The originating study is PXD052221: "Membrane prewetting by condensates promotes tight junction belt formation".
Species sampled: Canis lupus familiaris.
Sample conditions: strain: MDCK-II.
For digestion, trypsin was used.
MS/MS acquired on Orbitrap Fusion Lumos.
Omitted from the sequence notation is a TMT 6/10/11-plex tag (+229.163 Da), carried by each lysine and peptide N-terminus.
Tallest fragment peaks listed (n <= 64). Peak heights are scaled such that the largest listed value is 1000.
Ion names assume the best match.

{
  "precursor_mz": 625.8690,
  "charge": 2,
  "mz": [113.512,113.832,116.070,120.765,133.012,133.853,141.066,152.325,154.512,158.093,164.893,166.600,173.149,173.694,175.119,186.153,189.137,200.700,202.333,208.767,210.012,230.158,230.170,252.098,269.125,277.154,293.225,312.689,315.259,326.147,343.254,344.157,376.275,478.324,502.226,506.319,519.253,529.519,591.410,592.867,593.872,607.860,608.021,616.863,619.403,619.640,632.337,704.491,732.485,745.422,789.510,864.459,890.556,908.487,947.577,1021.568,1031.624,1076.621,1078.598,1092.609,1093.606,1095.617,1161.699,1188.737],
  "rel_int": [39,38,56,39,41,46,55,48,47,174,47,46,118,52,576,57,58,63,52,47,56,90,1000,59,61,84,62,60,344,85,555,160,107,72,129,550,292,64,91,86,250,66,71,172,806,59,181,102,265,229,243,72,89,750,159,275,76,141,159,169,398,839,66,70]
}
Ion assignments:
175.12  y1
519.25  y5
632.34  y6
745.42  y7
908.49  y8
343.25  b1
506.32  b2
619.40  b3
732.49  b4
789.51  b5
890.56  b6
947.58  b7
1076.62  b8
158.09  y1-NH3
344.16  y3-NH3
502.23  y5-NH3
315.26  a1
478.32  a2
591.41  a3
704.49  a4
616.86  precursor-H2O 2+
277.15  YL internal
230.17  tag ion
Interpretation: LYLIGTGER, confident
Modifications: only the fixed ones | Monoisotopic mass: 1249.7233 Da | Precursor error: +0.1 ppm | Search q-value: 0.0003 | Residues whose order the peaks leave open: none